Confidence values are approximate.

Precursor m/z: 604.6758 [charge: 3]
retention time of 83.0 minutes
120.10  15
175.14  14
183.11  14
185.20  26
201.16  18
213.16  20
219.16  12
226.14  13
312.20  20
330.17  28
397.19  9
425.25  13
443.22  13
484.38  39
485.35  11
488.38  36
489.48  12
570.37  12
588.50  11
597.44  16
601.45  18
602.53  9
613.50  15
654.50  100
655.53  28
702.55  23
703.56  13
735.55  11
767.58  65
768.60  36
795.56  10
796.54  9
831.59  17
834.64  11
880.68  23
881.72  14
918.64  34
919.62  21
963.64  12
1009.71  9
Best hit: VLVEEPQVSETISILR, probability 99%
PTMs: none; Formula: C80H138N20O27; Monoisotopic mass: 1811.0040 Da; Share of listed intensity explained: 38%; Bond coverage: 11 of 15; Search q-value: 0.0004; Source protein: ClpB, putative (TGME49_275690, S8FDW1); Residues: 485-500; Protein's organism: Toxoplasma gondii; Neutral mass: 1811.006 Da; Order not shown by the fragments: V1-L2, P6-Q7
Interpreted peaks:
488.38	y4
918.64	y8
185.20	a2
702.55	y6
919.62	y8 isotope
213.16	b2
312.20	b3
601.45	y5
201.16	y3^2+
831.59	y7
597.44	b11-H2O^2+
175.14	y1
703.56	y6 isotope
489.48	y4 isotope
570.37	b5
795.56	b7
602.53	y5 isotope

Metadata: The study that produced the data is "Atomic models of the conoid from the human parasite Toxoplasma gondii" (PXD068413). Organism(s): Toxoplasma gondii. Protease used: trypsin. The spectra were recorded on Orbitrap Eclipse. Fragment m/z values are accurate only to about 0.5.